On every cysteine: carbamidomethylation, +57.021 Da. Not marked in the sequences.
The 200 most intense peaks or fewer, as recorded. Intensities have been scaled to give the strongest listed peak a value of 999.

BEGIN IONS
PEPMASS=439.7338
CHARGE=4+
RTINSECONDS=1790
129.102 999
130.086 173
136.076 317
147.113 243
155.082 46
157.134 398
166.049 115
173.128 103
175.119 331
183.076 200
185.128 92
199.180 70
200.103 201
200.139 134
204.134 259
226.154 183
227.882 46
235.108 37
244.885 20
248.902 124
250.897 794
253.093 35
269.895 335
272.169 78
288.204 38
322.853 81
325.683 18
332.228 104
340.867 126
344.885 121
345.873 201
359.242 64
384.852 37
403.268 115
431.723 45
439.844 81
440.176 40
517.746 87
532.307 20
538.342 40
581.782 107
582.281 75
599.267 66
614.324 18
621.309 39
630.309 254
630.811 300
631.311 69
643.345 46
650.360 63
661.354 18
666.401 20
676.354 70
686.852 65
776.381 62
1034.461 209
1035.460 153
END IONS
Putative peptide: AQAILPKEEDEEAKGK [high]
Mods: none
Theoretical neutral mass: 1754.9050 Da
Error: +0.6 ppm
Explained intensity: 46%
Precursor neutral mass: 1754.906 Da
Order not fixed by the main ion series: A1-Q2, A3-I4
Fragment ions:
* 129.102 = y1-H2O
* 630.811 = y11 2+ isotope
* 204.134 = y2
* 630.309 = y11 2+
* 147.113 = y1
* 1034.461 = y9
* 200.103 = b2
* 183.076 = b2-NH3
* 130.086 = y1-NH3
* 1035.460 = y9 isotope
* 403.268 = y4
* 581.782 = y10 2+
* 332.228 = y3
* 582.281 = y10 2+ isotope
* 631.311 = y11 2+ 2nd isotope
* 599.267 = internal PKEED
* 686.852 = y12 2+
* 776.381 = y7
* 643.345 = y6-H2O
* 621.309 = y11-H2O 2+
* 532.307 = y5
* 661.354 = y6

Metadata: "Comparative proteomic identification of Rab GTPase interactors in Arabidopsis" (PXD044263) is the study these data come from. Sample source (organism): Arabidopsis thaliana. The enzyme used for digestion was trypsin. These spectra were measured on Q Exactive.